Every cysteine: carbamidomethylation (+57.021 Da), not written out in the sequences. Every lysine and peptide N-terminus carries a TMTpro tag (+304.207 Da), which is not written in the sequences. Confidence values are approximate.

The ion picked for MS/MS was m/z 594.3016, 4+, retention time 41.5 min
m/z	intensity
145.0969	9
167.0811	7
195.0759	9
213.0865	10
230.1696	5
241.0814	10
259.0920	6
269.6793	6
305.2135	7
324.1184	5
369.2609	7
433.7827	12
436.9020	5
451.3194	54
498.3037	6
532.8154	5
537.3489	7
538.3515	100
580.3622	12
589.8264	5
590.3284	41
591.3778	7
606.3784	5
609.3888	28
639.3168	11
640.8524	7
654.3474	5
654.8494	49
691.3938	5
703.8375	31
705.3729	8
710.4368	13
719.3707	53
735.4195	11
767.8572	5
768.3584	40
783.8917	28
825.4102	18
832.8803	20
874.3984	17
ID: KEES(ph)DEEETASK
Confidence: 99%
Modified residues: phosphorylation on S4; Precursor mass error: +0.1 ppm; Explained intensity: 80%; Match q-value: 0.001; Organism: Homo sapiens
Marked peaks:
* 538.3515 = y2
* 451.3194 = y1
* 719.3707 = b7-H3PO4^2
* 654.8494 = b6-H3PO4^2
* 590.3284 = b5-H3PO4^2
* 768.3584 = b7^2
* 703.8375 = b6^2
* 783.8917 = b8-H3PO4^2
* 609.3888 = y3
* 832.8803 = b8^2
* 874.3984 = b9-H2O^2
* 710.4368 = y4
* 433.7827 = b2^2
* 639.3168 = b5^2
* 241.0814 = internal EE-H2O
* 369.2609 = b1^2
* 591.3778 = y3-H2O
* 305.2135 = whole tag
* 259.0920 = internal EE
* 498.3037 = b3^2
* 269.6793 = y2^2
* 532.8154 = b4-H3PO4^2

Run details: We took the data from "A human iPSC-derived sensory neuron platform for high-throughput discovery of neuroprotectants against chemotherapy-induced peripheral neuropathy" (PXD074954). Organism of origin: Homo sapiens. Conditions of this sample: run type: fraction series; extract: Fe-NTA phosphopeptide enrichment; fraction: 4. The peptides come from proteins digested with trypsin. Instrument: Orbitrap Ascend (fragmentation by HCD).